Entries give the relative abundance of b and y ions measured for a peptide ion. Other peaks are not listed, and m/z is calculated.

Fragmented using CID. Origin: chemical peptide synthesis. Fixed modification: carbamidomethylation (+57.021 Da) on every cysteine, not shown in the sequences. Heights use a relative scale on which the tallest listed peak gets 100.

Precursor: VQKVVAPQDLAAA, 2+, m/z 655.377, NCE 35
228.134 4 b2
232.129 1 y3
345.213 2 y4
356.229 4 b3
455.298 12 b4
460.240 2 y5
483.274 5 b9 2+
539.816 6 b10 2+
541.814 3 y11 2+
554.366 61 b5
575.335 27 b11 2+
588.299 5 y6
605.843 2 y12 2+
610.854 33 b12 2+
625.403 100 b6
685.352 90 y7
722.456 2 b7
756.389 70 y8
850.515 5 b8
855.457 8 y9
954.525 9 y10
965.541 7 b9
1078.625 8 b10
1082.620 10 y11
1149.663 6 b11

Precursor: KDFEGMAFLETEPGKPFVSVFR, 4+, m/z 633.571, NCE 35
244.129 1 b2
322.187 1 y2
378.554 3 y10 3+
390.173 2 b7 2+
421.256 3 y3
426.242 7 y7 2+
455.250 5 y12 3+
463.707 3 b8 2+
490.290 2 y8 2+
498.265 4 y13 3+
508.288 8 y4
518.801 2 y9 2+
520.240 12 b4
535.959 7 y14 3+
560.936 3 b15 3+
567.327 100 y10 2+
577.262 5 b5
584.771 18 b10 2+
593.287 3 b16 3+
607.356 6 y5
608.661 6 y16 3+
642.310 1 b17 3+
671.349 1 y18 3+
675.333 7 b18 3+
682.372 25 y12 2+
699.816 49 b12 2+
704.343 2 b19 3+
708.302 5 b6
714.363 2 y19 3+
746.893 24 y13 2+
748.342 5 b13 2+
754.425 2 y6
763.385 4 y20 3+
776.853 3 b14 2+
779.339 9 b7
786.389 3 b21 3+
801.728 3 y21 3+
803.435 8 y14 2+
840.901 10 b15 2+
851.477 5 y7
876.970 4 y15 2+
912.488 1 y16 2+
926.408 8 b8
962.961 6 b17 2+
1012.495 2 b18 2+
1039.492 4 b9
1168.534 2 b10

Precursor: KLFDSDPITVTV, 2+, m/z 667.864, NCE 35
219.134 22 y2
318.202 4 y3
389.255 1 b3
419.250 5 y4
504.282 2 b4
509.266 4 b9 2+
558.800 16 b10 2+
591.314 8 b5
609.324 100 b11 2+
629.387 7 y6
706.341 9 b6
744.414 2 y7
916.477 18 b8
1017.525 13 b9
1116.594 66 b10

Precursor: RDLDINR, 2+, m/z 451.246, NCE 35
175.119 19 y1
259.140 1 y4 2+
272.135 12 b2
289.162 2 y2
307.169 1 b5 2+
315.682 3 y5 2+
373.196 3 y6 2+
385.219 37 b3
402.246 95 y3
500.246 100 b4
517.273 9 y4
613.330 14 b5
630.357 17 y5
727.373 26 b6
745.384 12 y6

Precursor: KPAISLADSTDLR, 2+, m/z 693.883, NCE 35
226.155 6 b2
288.203 92 y2
297.192 2 b3
410.276 12 b4
497.308 5 b5
504.278 3 y4
591.310 39 y5
610.392 11 b6
629.836 30 y12 2+
681.429 8 b7
706.337 14 y6
777.374 29 y7
796.456 27 b8
883.488 2 b9
890.458 17 y8
977.490 48 y9
1090.574 24 y10
1099.563 100 b11
1161.611 23 y11
1212.647 3 b12
1258.664 18 y12

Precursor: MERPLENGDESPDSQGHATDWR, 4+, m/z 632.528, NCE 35
257.626 4 b4 2+
261.090 7 b2
314.168 2 b5 2+
361.198 99 y2
378.689 7 b6 2+
393.188 1 y6 2+
417.191 15 b3
421.699 3 y7 2+
423.858 34 y11 3+
435.711 20 b7 2+
464.221 13 b8 2+
476.225 3 y3
495.883 7 y13 3+
514.244 4 b4
521.735 35 b9 2+
529.244 14 y9 2+
534.226 7 y14 3+
553.233 8 y15 3+
577.273 24 y4
586.758 51 y10 2+
591.247 23 y16 3+
627.328 6 b5
648.310 6 y5
650.946 2 b18 3+
678.800 100 y12 2+
704.307 19 y19 3+
722.971 46 b20 3+
735.812 10 b13 2+
743.321 66 y13 2+
756.371 51 b6
779.328 2 b14 2+
784.998 9 b21 3+
785.369 3 y6
799.355 24 y21 3+
800.835 32 y14 2+
829.346 28 y15 2+
842.390 10 y7
843.357 7 b15 2+
870.414 11 b7
871.868 3 b16 2+
886.367 11 y16 2+
927.435 5 b8
950.888 3 y17 2+
970.449 3 y8
975.916 1 b18 2+
1007.430 3 y18 2+
1026.440 1 b19 2+
1042.462 5 b9
1055.957 1 y19 2+
1171.505 3 b10
1172.508 2 y10
1258.537 5 b11

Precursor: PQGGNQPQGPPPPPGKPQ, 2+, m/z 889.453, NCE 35
283.140 4 b3
340.162 4 b4
372.224 3 y3
454.204 5 b5
526.298 8 y5
582.263 32 b6
598.825 6 y12 2+
623.351 30 y6
662.854 2 y13 2+
679.316 4 b7
719.875 2 y14 2+
720.404 37 y7
767.892 7 b16 2+
776.897 17 y16 2+
807.374 26 b8
816.418 14 b17 2+
817.457 27 y8
840.926 8 y17 2+
864.396 21 b9
914.509 30 y9
961.449 13 b10
971.531 42 y10
1058.501 15 b11
1099.589 8 y11
1155.554 17 b12
1196.642 100 y12
1252.607 11 b13
1324.701 5 y13
1349.660 2 b14
1406.681 6 b15
1438.744 2 y14
1534.776 22 b16
1552.787 12 y16

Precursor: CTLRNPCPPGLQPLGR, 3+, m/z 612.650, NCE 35
232.140 1 y2
262.086 3 b2
285.672 1 y5 2+
323.160 1 b5 2+
342.214 1 y6 2+
371.687 5 b6 2+
375.170 2 b3
419.251 2 y8 2+
442.277 14 y4
451.702 39 b7 2+
467.777 100 y9 2+
500.229 17 b8 2+
531.271 5 b4
547.792 7 y10 2+
548.755 8 b9 2+
570.336 13 y5
577.266 13 b10 2+
596.319 20 y11 2+
633.808 8 b11 2+
645.314 8 b5
683.420 5 y6
697.837 13 b12 2+
731.391 8 y13 2+
740.441 45 y7
742.366 3 b6
746.363 4 b13 2+
787.933 16 y14 2+
802.905 5 b14 2+
831.416 8 b15 2+
837.494 22 y8
838.457 10 y15 2+
902.397 38 b7
934.547 44 y9
999.450 1 b8
1096.503 2 b9

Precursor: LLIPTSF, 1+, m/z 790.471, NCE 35
253.118 2 y2
451.219 100 y4
564.303 9 y5
625.392 12 b6

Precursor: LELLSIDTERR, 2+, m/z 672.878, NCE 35
243.134 20 b2
331.220 31 y2
338.672 2 y5 2+
356.218 20 b3
438.730 4 y7 2+
460.263 2 y3
469.302 5 b4
495.272 10 y8 2+
551.814 100 y9 2+
556.334 6 b5
561.310 70 y4
616.336 9 y10 2+
784.445 12 b7
789.421 4 y6
876.453 7 y7
885.493 2 b8
989.537 2 y8
1014.535 5 b9
1102.621 2 y9
1170.636 19 b10

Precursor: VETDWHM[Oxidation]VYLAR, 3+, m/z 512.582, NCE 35
175.119 1 y1
229.118 10 b2
359.240 2 y3
384.669 2 b6 2+
445.193 3 b4
453.237 2 y7 2+
522.303 3 y4
546.276 19 y8 2+
603.790 6 y9 2+
621.372 2 y5
645.795 4 b10 2+
654.314 100 y10 2+
718.835 13 y11 2+
768.331 2 b6

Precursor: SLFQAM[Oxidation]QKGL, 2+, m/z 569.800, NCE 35
189.123 5 y2
201.123 9 b2
317.218 8 y3
348.192 10 b3
396.208 2 y7 2+
445.277 8 y4
469.742 100 y8 2+
475.742 19 b8 2+
476.250 10 b4
504.253 41 b9 2+
526.284 3 y9 2+
547.287 18 b5
592.312 16 y5
663.349 29 y6
694.323 5 b6
791.408 21 y7
822.381 9 b7
938.476 21 y8
950.476 13 b8
1007.498 5 b9

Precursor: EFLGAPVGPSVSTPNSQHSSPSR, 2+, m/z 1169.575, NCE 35
359.204 2 y3
446.236 4 y4
447.224 1 b4
518.261 3 b5
533.268 7 y5
615.314 2 b6
670.327 8 y6
714.382 4 b7
735.850 1 y14 2+
771.404 3 b8
784.377 6 y15 2+
798.385 3 y7
812.887 9 y16 2+
868.456 1 b9
885.417 4 y8
910.948 100 y18 2+
946.466 6 y19 2+
946.961 3 b19 2+
955.488 3 b10
974.977 11 y20 2+
990.477 1 b20 2+
999.460 2 y9
1031.519 14 y21 2+
1039.003 4 b21 2+
1054.557 6 b11
1096.513 41 y10
1105.053 3 y22 2+
1141.589 4 b12
1197.561 13 y11
1242.636 2 b13
1284.593 31 y12
1383.661 6 y13
1567.746 18 y15
1624.767 32 y16
1668.823 2 b17
1723.836 3 y17
1805.882 2 b18
1820.889 14 y18
1892.914 3 b19
1948.947 1 y20
1979.946 2 b20